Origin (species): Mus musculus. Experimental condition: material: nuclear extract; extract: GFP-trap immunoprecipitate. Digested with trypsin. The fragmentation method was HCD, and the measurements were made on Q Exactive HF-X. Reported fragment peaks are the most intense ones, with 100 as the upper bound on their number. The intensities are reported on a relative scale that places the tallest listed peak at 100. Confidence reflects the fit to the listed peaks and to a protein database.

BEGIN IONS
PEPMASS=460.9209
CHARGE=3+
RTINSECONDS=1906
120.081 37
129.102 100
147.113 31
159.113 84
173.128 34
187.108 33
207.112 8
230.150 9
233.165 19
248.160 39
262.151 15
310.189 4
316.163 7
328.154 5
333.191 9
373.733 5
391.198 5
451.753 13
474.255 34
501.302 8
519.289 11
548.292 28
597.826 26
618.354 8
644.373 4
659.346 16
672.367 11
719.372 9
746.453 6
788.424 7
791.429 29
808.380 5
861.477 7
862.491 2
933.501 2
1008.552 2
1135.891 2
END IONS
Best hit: SVVSFDKVKESR (0.99)
Mods: none | Elemental formula: C60H101N17O20 | Calculated monoisotopic mass: 1379.7409 Da | Intensity explained: 40% | Bond coverage: 9 of 11 | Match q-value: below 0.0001 | Protein's organism: Mus musculus | Precursor neutral mass: 1379.741 Da
Peaks accounted for: 262.151 [y2]; 391.198 [y3]; 519.289 [y4]; 618.354 [y5]; 746.453 [y6]; 373.733 [y6²⁺]; 861.477 [y7]; 1008.552 [y8]; 548.292 [y9²⁺]; 597.826 [y10²⁺]; 187.108 [b2]; 159.113 [a2]; 120.081 [F immonium]